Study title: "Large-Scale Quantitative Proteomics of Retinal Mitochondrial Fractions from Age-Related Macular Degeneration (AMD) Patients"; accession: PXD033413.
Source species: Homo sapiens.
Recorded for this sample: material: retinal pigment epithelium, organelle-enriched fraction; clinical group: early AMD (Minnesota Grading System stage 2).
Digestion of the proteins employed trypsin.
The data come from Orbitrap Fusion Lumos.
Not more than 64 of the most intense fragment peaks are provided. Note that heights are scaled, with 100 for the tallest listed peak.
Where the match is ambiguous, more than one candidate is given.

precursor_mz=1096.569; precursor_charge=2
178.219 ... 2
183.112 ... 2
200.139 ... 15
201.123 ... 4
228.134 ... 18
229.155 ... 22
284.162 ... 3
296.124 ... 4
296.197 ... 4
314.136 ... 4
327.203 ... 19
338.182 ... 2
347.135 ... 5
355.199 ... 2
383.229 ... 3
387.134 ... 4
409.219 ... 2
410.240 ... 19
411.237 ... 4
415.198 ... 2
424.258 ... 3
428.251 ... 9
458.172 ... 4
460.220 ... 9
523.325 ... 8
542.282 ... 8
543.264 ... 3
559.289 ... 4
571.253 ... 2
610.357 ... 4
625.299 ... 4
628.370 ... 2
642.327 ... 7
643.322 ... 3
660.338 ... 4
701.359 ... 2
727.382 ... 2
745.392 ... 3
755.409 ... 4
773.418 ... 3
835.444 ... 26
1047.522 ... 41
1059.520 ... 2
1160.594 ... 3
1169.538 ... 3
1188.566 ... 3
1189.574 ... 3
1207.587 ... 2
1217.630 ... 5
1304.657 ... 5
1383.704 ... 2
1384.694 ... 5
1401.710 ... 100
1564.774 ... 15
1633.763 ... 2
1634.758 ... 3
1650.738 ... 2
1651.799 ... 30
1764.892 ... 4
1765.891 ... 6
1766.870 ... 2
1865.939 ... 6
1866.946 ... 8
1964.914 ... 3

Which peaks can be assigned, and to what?
ion	m/z
internal VT-H2O	183.112
a(2)	200.139
internal VT	201.123
b(2)	228.134
b(3)	327.203
y(2)	338.182
internal PSGI	355.199
y(3)	409.219
b(4)-H2O	410.240
b(4)	428.251
b(5)-H2O	523.325
b(6)-H2O	610.357
b(6)	628.370
y(13) 2+	701.359
b(7)-H2O	773.418
y(7)	835.444
y(9)	1047.522
y(11)	1217.630
y(12)	1304.657
y(13)-H2O	1383.704
y(13)-NH3	1384.694
y(13)	1401.710
y(14)	1564.774
y(15)	1651.799
y(16)	1764.892
y(16) isotope	1765.891
y(17)	1865.939
y(17) isotope	1866.946

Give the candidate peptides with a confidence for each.
NLVTISYPSGIPDGQLQAYR
Confidence: 0.99

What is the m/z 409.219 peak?
The peak at m/z 409.219 is assigned to y(3), which represents the last 3 residues (AYR), charge 1+.

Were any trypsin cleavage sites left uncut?
There are none.